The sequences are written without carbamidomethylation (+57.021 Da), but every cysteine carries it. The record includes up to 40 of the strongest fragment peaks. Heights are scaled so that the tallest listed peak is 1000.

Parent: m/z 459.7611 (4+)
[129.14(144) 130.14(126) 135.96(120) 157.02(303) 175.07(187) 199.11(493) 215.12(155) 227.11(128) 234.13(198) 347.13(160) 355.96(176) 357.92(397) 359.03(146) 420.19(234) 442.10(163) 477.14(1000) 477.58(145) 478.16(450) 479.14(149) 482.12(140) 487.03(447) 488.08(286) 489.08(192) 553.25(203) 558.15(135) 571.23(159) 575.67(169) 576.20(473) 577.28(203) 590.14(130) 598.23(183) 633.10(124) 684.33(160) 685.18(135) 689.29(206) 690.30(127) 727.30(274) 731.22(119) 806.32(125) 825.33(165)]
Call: IIIEGLEDKNIHNLSK
Est. probability: 99%
Other contenders: nothing close
Modified residues: none; Intensity explained: 29%; Bond coverage: 7 of 15; Species: Trichodesmium erythraeum
Peak labels:
  199.11 a2
  227.11 b2
  234.13 y2
  347.13 y3
  442.10 b8^2
  477.14 y8^2
  598.23 y5
  684.33 y12^2
  825.33 y7

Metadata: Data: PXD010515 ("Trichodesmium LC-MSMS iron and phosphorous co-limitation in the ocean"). Origin (species): Trichodesmium erythraeum IMS101. Recorded for this sample: strain: IMS101. The digesting enzyme was trypsin. MS used: Orbitrap Fusion. Low-resolution MS/MS; allow 0.5 m/z on fragment masses.